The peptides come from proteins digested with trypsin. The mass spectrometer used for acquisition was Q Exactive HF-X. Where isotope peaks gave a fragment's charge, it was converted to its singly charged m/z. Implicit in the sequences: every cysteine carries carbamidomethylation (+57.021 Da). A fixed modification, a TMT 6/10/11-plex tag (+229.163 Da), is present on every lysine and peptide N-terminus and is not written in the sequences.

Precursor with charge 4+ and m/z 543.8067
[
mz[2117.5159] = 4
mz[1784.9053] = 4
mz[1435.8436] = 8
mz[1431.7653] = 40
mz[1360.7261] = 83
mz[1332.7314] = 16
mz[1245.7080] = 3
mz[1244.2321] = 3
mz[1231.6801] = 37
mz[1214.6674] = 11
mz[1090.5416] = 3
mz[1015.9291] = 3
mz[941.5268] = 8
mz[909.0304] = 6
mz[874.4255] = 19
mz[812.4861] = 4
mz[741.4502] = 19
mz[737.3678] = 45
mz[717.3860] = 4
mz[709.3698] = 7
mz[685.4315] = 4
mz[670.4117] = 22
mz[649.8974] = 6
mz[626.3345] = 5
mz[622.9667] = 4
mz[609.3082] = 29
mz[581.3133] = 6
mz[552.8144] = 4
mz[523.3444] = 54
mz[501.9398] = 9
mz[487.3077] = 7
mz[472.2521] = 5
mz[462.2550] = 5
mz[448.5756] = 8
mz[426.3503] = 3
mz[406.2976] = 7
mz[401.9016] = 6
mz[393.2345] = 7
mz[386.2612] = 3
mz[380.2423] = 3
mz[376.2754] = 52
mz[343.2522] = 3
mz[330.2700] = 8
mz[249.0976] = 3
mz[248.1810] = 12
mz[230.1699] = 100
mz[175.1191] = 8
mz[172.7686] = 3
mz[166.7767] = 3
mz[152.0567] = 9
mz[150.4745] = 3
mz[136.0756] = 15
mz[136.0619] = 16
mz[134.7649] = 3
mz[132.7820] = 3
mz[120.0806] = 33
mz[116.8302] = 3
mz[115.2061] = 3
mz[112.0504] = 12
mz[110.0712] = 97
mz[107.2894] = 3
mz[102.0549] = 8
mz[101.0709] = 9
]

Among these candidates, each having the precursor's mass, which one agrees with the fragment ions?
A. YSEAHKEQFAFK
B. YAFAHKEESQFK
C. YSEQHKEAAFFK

YSEQHKEAAFFK, labeled C.

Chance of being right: 99%
Interpreted peaks: 101.0709 is imm Q | 102.0549 is imm E | 110.0712 is imm H | 120.0806 is imm F | 136.0756 is imm Y | 230.1699 is tag ion | 376.2754 is y1 | 393.2345 is b1 | 462.2550 is b2-18 | 487.3077 is KE internal | 523.3444 is y2 | 581.3133 is a3 | 609.3082 is b3 | 649.8974 is y7^2+ | 670.4117 is y3 | 709.3698 is a4 | 737.3678 is b4 | 741.4502 is y4 | 812.4861 is y5 | 874.4255 is b5 | 941.5268 is y6 | 1214.6674 is b6-17 | 1231.6801 is b6 | 1332.7314 is a7 | 1360.7261 is b7 | 1431.7653 is b8 | 1435.8436 is y8